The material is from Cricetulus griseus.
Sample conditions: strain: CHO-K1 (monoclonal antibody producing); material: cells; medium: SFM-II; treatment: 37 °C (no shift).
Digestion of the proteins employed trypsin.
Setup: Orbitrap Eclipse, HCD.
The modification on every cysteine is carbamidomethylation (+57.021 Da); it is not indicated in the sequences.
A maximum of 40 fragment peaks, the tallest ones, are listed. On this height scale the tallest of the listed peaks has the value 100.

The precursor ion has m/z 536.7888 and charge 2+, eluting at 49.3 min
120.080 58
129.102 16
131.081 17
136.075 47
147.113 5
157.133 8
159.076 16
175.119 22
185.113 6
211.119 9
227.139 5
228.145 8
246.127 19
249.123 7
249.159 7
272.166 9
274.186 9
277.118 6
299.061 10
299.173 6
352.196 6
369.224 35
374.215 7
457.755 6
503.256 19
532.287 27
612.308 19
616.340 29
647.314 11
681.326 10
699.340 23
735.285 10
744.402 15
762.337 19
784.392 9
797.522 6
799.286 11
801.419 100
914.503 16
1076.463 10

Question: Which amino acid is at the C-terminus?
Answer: R, arginine.

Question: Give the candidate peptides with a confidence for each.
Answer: SAIGQLEQAR 99%

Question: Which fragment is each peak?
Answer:
m/z 131.081: a2
m/z 159.076: b2
m/z 175.119: y1
m/z 299.173: IGQ internal
m/z 374.215: y3
m/z 457.755: y8²⁺
m/z 503.256: y4
m/z 616.340: y5
m/z 744.402: y6
m/z 784.392: y7-NH3
m/z 801.419: y7
m/z 914.503: y8
Looks chimeric with: ARPATDSFDDYPPR [z=3] - b2 228.145, y3 369.224, y4 532.287, b6 612.308, y5 647.314, b7 699.340, y6 762.337, b10 1076.463